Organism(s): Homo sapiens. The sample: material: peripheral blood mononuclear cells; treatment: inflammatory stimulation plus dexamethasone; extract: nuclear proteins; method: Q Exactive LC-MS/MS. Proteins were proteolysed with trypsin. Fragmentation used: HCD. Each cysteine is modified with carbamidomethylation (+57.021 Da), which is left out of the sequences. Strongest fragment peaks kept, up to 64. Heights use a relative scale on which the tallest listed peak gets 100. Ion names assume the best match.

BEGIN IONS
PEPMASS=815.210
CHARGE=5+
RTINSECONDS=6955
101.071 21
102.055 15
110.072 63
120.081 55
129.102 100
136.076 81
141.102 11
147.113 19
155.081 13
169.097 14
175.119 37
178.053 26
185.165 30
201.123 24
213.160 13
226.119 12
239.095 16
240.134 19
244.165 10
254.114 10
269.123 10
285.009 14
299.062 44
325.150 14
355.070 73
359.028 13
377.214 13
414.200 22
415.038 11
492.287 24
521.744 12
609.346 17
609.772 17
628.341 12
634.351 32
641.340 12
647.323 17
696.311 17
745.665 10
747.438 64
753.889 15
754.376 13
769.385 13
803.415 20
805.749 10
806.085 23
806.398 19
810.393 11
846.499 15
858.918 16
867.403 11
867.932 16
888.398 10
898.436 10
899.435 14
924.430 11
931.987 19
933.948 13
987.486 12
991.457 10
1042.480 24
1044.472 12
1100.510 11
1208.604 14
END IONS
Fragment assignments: y1 = 175.12 | y3 = 377.21 | y5 = 634.35 | y6 = 747.44 | y7 = 846.50 | y8(2+) = 492.29 | y13(2+) = 753.89 | y14(2+) = 803.42 | y15(2+) = 867.93 | y16(2+) = 931.99 | y20(3+) = 754.38 | y22(3+) = 805.75 | b2 = 213.16 | b5 = 641.34 | b6 = 769.39 | b7 = 898.44 | b9 = 1100.51 | b18(2+) = 991.46 | y15-H2O(2+) = 858.92 | y17-NH3(2+) = 987.49 | a2 = 185.17 | GP internal = 155.08 | PGN internal = 269.12 | imm Q = 101.07 | imm E = 102.06 | imm H = 110.07 | imm F = 120.08 | imm Y = 136.08 | y22(3+) iso1 = 806.09 | b7 iso1 = 899.44
Likeliest peptide: VLQHYQESDKGEELGPGNVQKEVSSSFDHVIKETTR at M+1
Confidence: strong, 85%
PTMs: none
Molecular formula: C175H276N50O62
Backbone bonds with an ion: 18 of 35
Source protein: Mitochondrial carrier homolog 2 (MTCH2, Q9Y6C9)
Protein positions: 91-126
Protein's organism: Homo sapiens
Order not shown by the fragments: V1-L2, Q3-Y5, S8-D9, K10-L14, G15-P16, G17-N18, V19-Q20, S24-D28, K32-E33